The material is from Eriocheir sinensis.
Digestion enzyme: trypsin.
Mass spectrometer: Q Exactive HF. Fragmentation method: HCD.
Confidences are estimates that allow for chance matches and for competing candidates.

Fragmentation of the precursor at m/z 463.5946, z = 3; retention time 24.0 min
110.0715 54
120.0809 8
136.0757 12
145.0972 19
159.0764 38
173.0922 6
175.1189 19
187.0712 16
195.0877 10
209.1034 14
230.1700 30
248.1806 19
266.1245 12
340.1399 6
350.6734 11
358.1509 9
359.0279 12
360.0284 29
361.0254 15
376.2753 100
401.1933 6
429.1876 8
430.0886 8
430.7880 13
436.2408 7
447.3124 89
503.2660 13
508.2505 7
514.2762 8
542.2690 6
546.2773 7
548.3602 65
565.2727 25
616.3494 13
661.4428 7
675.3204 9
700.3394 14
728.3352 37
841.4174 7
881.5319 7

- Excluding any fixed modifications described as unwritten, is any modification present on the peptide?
  Affirmative: a TMT 6/10/11-plex tag on K11.

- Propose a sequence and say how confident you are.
  #1 DAIAHGYITAK[TMT6plex], 99%

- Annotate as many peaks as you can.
  110.0715 H immonium; 136.0757 Y immonium; 145.0972 int(TA-CO); 159.0764 a2+; 173.0922 int(TA); 187.0712 b2+; 195.0877 int(HG); 209.1034 int(AH); 230.1700 intact tag; 266.1245 int(AHG); 358.1509 int(HGY); 376.2753 y1+; 429.1876 int(AHGY); 447.3124 y2+; 508.2505 b5+; 548.3602 y3+; 565.2727 b6+; 661.4428 y4+; 700.3394 a7+; 728.3352 b7+; 841.4174 b8+; 881.5319 y6+